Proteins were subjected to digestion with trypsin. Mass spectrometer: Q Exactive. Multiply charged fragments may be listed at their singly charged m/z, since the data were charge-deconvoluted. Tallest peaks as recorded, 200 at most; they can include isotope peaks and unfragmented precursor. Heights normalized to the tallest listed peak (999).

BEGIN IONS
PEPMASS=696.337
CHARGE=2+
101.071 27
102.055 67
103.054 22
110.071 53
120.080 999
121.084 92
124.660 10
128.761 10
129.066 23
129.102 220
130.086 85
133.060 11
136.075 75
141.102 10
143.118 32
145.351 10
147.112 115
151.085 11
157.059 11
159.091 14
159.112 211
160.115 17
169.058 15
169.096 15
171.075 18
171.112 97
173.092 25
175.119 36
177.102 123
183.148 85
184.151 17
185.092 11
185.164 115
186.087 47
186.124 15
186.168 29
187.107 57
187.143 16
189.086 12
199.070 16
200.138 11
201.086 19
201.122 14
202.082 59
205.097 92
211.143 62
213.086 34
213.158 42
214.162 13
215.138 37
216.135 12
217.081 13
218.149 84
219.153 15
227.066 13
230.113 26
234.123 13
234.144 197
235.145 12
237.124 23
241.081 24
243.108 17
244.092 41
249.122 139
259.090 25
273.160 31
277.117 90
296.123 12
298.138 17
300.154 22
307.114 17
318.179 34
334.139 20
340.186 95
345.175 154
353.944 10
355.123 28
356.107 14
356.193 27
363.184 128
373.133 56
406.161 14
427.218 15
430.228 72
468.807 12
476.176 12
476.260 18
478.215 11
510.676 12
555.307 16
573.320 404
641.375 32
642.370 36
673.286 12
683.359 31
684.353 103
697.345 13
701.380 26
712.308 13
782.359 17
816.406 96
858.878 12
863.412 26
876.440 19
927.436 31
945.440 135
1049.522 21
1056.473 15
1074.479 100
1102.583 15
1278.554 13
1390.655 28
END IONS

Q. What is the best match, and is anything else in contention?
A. LGFEEDQPIESK
Confidence: high

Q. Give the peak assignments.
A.
101.071 imm. Q
102.055 imm. E
120.080 imm. F
121.084 imm. F+i
129.102 y1-H2O
130.086 y1-NH3
143.118 a2
147.112 y1
171.112 b2
177.102 GF-CO internal
183.148 PI-CO internal
184.151 PI-CO internal+i
189.086 ES-CO internal
199.070 ES-H2O internal
205.097 GF internal
211.143 PI internal
216.135 y2-H2O
217.081 ES internal
234.144 y2
235.145 y2+i
241.081 EE-H2O internal
244.092 DQ internal
249.122 FE-CO internal
259.090 EE internal
277.117 FE internal
318.179 b3
334.139 GFE internal
340.186 PIE internal
345.175 y3-H2O
355.123 EDQ-H2O internal
363.184 y3
373.133 EDQ internal
406.161 FEE internal
427.218 PIES internal
555.307 y5-H2O
573.320 y5
673.286 b6-H2O
684.353 y6-NH3
701.380 y6
816.406 y7
927.436 y8-H2O
945.440 y8
1056.473 y9-H2O
1074.479 y9

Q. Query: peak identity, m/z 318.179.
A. The signal at m/z 318.179 corresponds to b3, namely the first 3 residues (LGF), charge 1+.

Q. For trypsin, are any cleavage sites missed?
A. No site was missed.

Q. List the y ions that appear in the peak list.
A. y1, y2, y3, y5, y6, y7, y8 and y9.

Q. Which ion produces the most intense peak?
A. Peak at m/z 120.080, assigned imm. F: the immonium ion of phenylalanine.